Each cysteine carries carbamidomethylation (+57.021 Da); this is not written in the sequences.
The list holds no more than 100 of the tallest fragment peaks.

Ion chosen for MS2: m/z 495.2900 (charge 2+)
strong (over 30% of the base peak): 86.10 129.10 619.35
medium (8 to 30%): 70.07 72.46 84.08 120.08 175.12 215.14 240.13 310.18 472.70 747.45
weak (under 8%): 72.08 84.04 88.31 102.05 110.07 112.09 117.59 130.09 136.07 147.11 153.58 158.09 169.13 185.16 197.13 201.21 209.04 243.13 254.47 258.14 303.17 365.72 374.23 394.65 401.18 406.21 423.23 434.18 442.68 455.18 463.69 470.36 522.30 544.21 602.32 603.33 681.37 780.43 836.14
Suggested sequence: LEKPVTFR, 0.99
Modified residues: none
Precursor mass error: -5.2 ppm
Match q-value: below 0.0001
Protein match: Rhamnogalacturonan lyase domain-containing protein (NITMOv2_3655, A0A0K2GHF5)
Protein positions: 174-181
Labelled peaks:
y1 175.12
y3 423.23
y4 522.30
y5 619.35
y5++ 310.18
y6 747.45
y6++ 374.23
b2 243.13
y1-NH3 158.09
y3-NH3 406.21
y5-NH3 602.32
a2 215.14
internal PV-CO 169.13
internal PV 197.13
internal EK-H2O 240.13
internal EK 258.14
immonium P 70.07
immonium V 72.08
immonium E-H2O 84.04
immonium K-NH3 84.08
immonium L/I 86.10
immonium E 102.05
immonium R-NH3 112.09
immonium F 120.08

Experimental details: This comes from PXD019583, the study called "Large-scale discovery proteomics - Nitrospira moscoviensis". Taxonomy: Nitrospira moscoviensis. Digestion of the proteins employed trypsin. For these measurements the instrument was Q Exactive.